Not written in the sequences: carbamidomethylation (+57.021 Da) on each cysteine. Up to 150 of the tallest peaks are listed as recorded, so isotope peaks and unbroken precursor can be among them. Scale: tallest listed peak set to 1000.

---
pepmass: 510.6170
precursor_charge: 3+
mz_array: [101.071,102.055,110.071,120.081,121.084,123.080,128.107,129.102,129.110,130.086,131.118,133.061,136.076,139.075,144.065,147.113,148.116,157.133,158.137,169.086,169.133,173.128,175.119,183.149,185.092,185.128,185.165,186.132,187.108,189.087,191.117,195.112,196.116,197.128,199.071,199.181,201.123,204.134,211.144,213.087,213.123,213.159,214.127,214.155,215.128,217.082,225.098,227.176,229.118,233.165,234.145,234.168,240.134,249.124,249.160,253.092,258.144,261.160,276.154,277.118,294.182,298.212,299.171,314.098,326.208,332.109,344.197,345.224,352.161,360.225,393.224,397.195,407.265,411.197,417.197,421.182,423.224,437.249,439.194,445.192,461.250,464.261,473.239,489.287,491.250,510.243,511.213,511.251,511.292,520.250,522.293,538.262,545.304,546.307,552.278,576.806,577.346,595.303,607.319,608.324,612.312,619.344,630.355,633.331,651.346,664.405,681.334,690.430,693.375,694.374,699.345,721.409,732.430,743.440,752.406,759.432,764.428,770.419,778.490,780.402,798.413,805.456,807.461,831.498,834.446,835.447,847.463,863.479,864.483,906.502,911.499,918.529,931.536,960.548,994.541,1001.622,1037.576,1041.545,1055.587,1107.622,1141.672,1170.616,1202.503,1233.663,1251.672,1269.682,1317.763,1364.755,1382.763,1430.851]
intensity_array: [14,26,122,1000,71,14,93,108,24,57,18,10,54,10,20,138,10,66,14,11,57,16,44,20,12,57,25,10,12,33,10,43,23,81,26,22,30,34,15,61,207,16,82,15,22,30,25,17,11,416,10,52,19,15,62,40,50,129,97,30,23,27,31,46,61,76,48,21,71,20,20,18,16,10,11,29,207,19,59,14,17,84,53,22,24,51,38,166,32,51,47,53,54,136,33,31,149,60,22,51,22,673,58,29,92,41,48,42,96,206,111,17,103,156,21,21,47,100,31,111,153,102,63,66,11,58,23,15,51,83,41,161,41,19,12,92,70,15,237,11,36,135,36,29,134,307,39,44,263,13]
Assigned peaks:
102.06  imm E
110.07  imm H
120.08  imm F
121.08  imm F 13C
129.10  y1-H2O
130.09  y1-NH3
147.11  y1
148.12  y1 13C
169.13  PV-CO internal
183.15  IP-CO internal
185.17  LV-CO internal
187.11  SV internal
197.13  PV internal
211.14  IP internal
213.16  LV internal
225.10  HS internal
233.17  a2
234.17  a2 13C
249.12  FE-CO internal
253.09  DH internal
258.14  y2-H2O
261.16  b2
276.15  y2
277.12  FE internal
344.20  PVF internal
352.16  VDH internal
360.23  b3
423.22  y3
437.25  HSVI internal
439.19  VDHS internal
473.24  PVFE internal
522.29  y4
545.30  b10-H2O²⁺
576.81  y10-H2O²⁺
612.31  b5
619.34  y5
681.33  b6-H2O
699.35  b6
732.43  y6
770.42  a7
780.40  b7-H2O
798.41  b7
831.50  y7
911.50  b8
918.53  y8
1037.58  y9-H2O
1055.59  y9
1107.62  b10
1170.62  y10
1251.67  y11-H2O
1269.68  y11
1364.76  y12-H2O
1382.76  y12
Best hit: FLVDHSVIPVFEK (99%)
Mods: none
Calculated monoisotopic mass: 1528.8290 Da
Precursor error: +0.1 ppm
Explained intensity: 59%
Cleavages seen: 12 of 12
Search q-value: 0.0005
Observed mass: 1528.829 Da
Residues whose order the peaks leave open: none

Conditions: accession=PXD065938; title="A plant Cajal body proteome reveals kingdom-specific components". This sample is of Nicotiana benthamiana origin. Experimental condition: material: leaf nuclear fractions and isolated Cajal bodies; extract: fluorescence-activated sorted nuclei and particles, crosslink reversed; method: label-free, Orbitrap Exploris 480, top20 HCD; pooled peak list. Peptides were produced with trypsin as the protease. The peak lists were processed by MaxQuant, which moves fragments of known charge to their 1+ m/z.